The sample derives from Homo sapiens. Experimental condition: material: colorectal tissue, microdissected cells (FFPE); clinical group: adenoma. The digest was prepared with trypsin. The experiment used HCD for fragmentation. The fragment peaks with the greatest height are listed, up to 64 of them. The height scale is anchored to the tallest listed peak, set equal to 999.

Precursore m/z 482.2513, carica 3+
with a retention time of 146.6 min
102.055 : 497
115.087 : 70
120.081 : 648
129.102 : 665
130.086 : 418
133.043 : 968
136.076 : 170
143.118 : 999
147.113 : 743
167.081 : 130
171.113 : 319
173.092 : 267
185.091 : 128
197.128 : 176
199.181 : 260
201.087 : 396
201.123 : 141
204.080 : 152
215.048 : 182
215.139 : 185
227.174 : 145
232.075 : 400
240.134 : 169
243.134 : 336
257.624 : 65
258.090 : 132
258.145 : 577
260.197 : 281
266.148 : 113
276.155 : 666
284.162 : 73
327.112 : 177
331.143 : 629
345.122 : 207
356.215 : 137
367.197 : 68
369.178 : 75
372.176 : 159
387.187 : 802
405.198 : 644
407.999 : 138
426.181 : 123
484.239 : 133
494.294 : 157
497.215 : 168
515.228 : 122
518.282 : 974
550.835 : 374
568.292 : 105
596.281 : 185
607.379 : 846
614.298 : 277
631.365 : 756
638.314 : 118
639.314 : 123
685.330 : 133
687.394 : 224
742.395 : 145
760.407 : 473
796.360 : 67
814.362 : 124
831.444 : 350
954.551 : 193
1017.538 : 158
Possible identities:
1. GLC[+57.0215]PSVAEIIEEK (99%)
Calculated monoisotopic mass: 1443.7279 Da | Intensity explained: 74% | From protein: Nesprin-2 (SYNE2, Q8WXH0) | Residues the ladder does not order: G1-L2
Matched peaks:
| m/z | ion |
|---|---|
| 102.055 | Imm-E |
| 129.102 | y1-H2O |
| 130.086 | y1-NH3 |
| 133.043 | Imm-C(cam) |
| 143.118 | a2 |
| 147.113 | y1 |
| 167.081 | int(PS-H2O) |
| 171.113 | b2 |
| 173.092 | int(AE-CO) |
| 185.091 | int(PS) |
| 199.181 | int(II-CO) |
| 201.087 | int(AE) |
| 215.139 | int(EI-CO) |
| 227.174 | int(II) |
| 243.134 | int(EI) |
| 258.090 | int(C[+57.0215]P) |
| 258.145 | y2-H2O |
| 266.148 | int(PSV-H2O) |
| 276.155 | y2 |
| 284.162 | int(PSV) |
| 327.112 | int(C[+57.0215]PS-H2O) |
| 331.143 | b3 |
| 345.122 | int(C[+57.0215]PS) |
| 356.215 | int(EII) |
| 372.176 | int(IEE) |
| 387.187 | y3-H2O |
| 405.198 | y3 |
| 484.239 | int(PSVAE) |
| 497.215 | b5-H2O |
| 515.228 | b5 |
| 518.282 | y4 |
| 596.281 | b6-H2O |
| 614.298 | b6 |
| 631.365 | y5 |
| 685.330 | b7 |
| 742.395 | y6-H2O |
| 760.407 | y6 |
| 796.360 | b8-H2O |
| 831.444 | y7 |
| 1017.538 | y9 |